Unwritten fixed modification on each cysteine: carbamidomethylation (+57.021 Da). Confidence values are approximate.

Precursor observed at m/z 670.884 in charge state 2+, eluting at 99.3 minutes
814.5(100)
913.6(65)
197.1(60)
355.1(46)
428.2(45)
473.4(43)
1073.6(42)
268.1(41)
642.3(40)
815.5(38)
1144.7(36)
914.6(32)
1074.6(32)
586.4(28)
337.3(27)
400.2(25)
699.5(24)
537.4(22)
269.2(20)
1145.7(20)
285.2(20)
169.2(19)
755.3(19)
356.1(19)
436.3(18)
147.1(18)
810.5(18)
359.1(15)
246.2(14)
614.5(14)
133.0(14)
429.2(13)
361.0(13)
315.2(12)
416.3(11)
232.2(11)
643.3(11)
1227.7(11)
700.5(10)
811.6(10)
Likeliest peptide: unidentified
Observed mass: 1339.753 Da

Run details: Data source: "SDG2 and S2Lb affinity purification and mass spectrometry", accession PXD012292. Sample source (organism): Arabidopsis thaliana. Sample conditions: material: seedlings; time: 10 days old. Peptides were produced with trypsin as the protease. Spectra were acquired on Orbitrap Fusion. Fragment m/z values are accurate only to about 0.5.